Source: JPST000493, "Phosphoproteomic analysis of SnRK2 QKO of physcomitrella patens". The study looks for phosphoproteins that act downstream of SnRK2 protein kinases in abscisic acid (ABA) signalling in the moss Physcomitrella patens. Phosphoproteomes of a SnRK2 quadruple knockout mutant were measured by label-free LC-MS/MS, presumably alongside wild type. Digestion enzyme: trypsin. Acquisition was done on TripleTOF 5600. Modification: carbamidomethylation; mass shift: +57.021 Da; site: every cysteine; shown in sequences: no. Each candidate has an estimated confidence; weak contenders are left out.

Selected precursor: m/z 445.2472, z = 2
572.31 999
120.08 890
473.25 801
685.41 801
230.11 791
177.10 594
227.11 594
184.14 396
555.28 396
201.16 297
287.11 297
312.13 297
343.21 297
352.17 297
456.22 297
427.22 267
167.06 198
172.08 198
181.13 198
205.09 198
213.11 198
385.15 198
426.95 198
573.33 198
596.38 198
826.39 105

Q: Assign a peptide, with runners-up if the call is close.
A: GFLVSRPN (secure, 99%)

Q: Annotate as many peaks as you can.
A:
immonium F	120.08
a2	177.10
y2	230.11
y4-NH3	456.22
y4	473.25
y5-NH3	555.28
y5	572.31
y6	685.41

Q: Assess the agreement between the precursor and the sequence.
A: The calculated m/z comes out at 445.2482, for an error of -2.1 ppm.